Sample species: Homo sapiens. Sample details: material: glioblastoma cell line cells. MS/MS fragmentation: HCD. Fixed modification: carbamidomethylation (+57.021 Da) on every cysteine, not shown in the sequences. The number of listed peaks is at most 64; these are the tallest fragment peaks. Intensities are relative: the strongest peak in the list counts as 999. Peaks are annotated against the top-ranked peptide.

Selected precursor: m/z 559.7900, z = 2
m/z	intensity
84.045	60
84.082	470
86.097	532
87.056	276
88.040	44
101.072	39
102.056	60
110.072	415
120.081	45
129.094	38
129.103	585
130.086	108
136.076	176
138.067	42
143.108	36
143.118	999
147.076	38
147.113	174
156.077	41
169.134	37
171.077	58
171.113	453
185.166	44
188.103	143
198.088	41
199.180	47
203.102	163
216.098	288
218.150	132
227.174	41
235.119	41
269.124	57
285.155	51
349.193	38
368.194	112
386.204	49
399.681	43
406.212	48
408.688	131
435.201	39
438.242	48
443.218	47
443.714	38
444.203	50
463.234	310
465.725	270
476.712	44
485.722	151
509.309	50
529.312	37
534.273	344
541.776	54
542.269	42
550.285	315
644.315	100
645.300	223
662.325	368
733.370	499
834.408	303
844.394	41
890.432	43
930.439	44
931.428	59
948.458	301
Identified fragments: {"y1": 147.113, "y2": 218.150, "y3": 349.193, "y4": 406.212, "y5": 463.234, "y6": 534.273, "y7": 662.325, "y8": 733.370, "y9": 834.408, "y10": 948.458, "b2": 171.113, "b3": 285.155, "b4": 386.204, "y1-18": 129.103, "y1-17": 130.086, "y7-17": 645.300, "y10-18": 930.439, "y10-17": 931.428, "y10-18(2+)": 465.725, "b4-18": 368.194, "a2": 143.118, "internal NT-28": 188.103, "internal NT-18": 198.088, "internal NT": 216.098, "imm Q-17": 84.045, "imm K-17": 84.082, "imm L/I": 86.097, "imm N": 87.056, "imm Q": 101.072}
Putative peptide: GLNTAQAGGMAK (confidence 90%)
Modified residues: none
Precursor mass error: +9.3 ppm
Organism: Homo sapiens
Precursor neutral mass: 1117.565 Da